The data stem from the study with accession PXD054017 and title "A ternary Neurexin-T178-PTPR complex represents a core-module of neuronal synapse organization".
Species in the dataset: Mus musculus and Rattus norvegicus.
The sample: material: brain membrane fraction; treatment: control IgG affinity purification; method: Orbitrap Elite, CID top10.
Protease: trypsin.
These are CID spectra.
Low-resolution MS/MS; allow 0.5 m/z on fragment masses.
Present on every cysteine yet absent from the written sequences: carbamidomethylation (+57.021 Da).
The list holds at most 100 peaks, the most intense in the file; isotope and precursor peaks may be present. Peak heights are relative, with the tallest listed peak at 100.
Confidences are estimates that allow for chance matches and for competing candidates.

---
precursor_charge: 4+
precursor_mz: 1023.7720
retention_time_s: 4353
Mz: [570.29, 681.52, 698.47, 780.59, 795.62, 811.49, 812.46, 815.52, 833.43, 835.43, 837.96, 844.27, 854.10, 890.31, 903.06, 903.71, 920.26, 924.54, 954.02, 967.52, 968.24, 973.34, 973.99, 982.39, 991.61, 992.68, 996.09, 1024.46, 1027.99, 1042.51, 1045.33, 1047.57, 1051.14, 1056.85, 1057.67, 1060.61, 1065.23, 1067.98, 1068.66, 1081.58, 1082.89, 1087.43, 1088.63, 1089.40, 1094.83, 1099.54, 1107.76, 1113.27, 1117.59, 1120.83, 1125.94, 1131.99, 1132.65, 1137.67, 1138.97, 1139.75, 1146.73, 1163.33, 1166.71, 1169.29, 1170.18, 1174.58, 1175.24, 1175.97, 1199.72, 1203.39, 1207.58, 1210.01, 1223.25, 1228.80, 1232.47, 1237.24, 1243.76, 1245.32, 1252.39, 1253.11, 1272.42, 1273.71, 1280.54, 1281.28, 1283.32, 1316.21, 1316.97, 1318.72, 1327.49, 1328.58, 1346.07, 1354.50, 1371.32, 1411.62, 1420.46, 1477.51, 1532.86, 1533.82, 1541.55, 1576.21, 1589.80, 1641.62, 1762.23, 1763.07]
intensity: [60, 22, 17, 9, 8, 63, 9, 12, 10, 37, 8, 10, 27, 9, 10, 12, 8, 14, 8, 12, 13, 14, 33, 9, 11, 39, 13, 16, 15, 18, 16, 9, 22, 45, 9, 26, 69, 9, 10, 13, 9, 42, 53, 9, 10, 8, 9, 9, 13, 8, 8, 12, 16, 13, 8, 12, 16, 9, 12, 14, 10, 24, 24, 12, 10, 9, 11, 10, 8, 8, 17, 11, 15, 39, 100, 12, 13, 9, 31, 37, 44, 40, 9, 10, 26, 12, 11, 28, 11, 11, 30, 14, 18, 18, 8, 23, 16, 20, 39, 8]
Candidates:
#1 FGGFGGPGGVGGLGGPGGFGPGGYPGGIHEVSVNQSLLQPLNVK, probability 0.90
Modified residues: none
Molecular formula: C186H279N51O54
Calculated mass: 4091.0653 Da
Error: -1.6 ppm
Explained intensity: 44%
Order not fixed by the main ion series: F1-F4, G5-V10, G12-L13, P16-G18, P21-G22, G23-Y24, P25-V31, S32-V33, P40-K44
What each peak is: [(570.29, "y5"), (698.47, "y6"), (811.49, "y7"), (924.54, "y8"), (1139.75, "y10"), (1065.23, "y20++"), (1175.24, "y22++"), (1252.39, "y24++"), (835.43, "y24+++"), (1280.54, "y25++"), (1354.50, "y26++"), (992.68, "y30+++"), (1087.43, "y34+++"), (1228.80, "y40+++"), (833.43, "b10"), (890.31, "b11"), (1060.61, "b13"), (1117.59, "b14"), (1174.58, "b15"), (1589.80, "b20"), (795.62, "b20++"), (982.39, "b24++"), (1327.49, "b31++"), (1420.46, "b33++"), (1477.51, "b34++"), (1541.55, "b35++"), (1641.62, "b37++"), (1762.23, "b39++"), (1042.51, "b13-H2O"), (1099.54, "b14-H2O"), (812.46, "y7 isotope")]